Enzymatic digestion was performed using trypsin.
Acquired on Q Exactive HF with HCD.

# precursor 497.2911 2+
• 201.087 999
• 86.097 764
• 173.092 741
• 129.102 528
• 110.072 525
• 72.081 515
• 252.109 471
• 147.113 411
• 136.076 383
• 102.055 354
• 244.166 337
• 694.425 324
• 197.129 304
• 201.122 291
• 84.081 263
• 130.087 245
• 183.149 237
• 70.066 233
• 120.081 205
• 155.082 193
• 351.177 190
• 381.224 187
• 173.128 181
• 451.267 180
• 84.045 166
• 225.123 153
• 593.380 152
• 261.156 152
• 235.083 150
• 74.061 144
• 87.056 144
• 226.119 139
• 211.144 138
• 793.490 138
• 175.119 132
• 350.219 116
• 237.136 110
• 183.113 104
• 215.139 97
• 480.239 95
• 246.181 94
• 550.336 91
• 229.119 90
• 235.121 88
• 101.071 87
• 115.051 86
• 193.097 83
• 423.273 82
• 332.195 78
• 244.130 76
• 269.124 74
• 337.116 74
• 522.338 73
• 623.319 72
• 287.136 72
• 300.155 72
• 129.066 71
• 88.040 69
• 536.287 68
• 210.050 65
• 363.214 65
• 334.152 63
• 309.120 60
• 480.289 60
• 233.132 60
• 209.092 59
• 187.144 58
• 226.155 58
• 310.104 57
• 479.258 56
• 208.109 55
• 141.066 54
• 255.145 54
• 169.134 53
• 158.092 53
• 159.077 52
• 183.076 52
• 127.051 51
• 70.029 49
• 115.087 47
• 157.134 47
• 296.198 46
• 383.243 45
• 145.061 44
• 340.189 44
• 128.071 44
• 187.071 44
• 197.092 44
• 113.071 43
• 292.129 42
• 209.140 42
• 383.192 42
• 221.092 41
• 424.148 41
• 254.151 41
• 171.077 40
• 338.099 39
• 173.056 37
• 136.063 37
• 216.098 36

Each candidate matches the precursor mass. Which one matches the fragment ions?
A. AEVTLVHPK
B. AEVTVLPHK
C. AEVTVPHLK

(A)

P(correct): 99%
Interpreted peaks:
* 147.113 = y(1)
* 244.166 = y(2)
* 381.224 = y(3)
* 480.289 = y(4)
* 593.380 = y(5)
* 694.425 = y(6)
* 793.490 = y(7)
* 201.087 = b(2)
* 300.155 = b(3)
* 129.102 = y(1)-H2O
* 130.087 = y(1)-NH3
* 226.155 = y(2)-H2O
* 363.214 = y(3)-H2O
* 183.076 = b(2)-H2O
* 383.192 = b(4)-H2O
* 173.092 = a(2)
* 350.219 = LVH internal
* 451.267 = TLVH internal
* 70.066 = imm(P)
* 72.081 = imm(V)
* 74.061 = imm(T)
* 84.045 = imm(E-H2O)
* 84.081 = imm(K-NH3)
* 86.097 = imm(L/I)
* 102.055 = imm(E)
* 110.072 = imm(H)